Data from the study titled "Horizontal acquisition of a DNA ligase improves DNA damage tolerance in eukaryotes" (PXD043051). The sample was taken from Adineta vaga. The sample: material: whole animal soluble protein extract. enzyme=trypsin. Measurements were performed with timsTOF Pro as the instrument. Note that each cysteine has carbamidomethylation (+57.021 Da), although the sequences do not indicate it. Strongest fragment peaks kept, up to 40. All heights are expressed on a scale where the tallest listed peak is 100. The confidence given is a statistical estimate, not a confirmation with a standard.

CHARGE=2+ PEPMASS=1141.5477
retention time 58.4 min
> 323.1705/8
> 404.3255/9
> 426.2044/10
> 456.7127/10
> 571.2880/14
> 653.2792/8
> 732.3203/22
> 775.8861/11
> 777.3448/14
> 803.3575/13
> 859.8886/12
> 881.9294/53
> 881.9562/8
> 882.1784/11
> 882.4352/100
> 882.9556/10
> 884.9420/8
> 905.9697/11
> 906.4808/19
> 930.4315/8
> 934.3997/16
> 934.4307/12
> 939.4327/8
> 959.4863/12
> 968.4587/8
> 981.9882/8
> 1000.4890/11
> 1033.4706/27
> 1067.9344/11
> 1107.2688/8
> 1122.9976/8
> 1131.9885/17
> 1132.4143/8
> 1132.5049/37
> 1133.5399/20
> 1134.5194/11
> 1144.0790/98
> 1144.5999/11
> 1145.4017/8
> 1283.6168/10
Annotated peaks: 934.3997 [y9], 1033.4706 [y10 +V], 1283.6168 [y12 +HI], 775.8861 [y15++ +APV], 881.9294 [y17++ +PD], 939.4327 [y18++ +D], 732.3203 [b7], 803.3575 [b8 +A], 930.4315 [y18-H2O++], 882.4352 [y17++ iso1]
Top candidate: GAYIDPDAPVHIVTGSAGCPER [90%]
Mods: only the fixed ones | Elemental formula: C98H152N28O33S | Calculated monoisotopic mass: 2281.0797 Da | Explained intensity: 38% | Backbone bonds with an ion: 7 of 21 | Order not shown by the fragments: G1-I4, P6-D7, P9-V10, H11-I12, T14-R22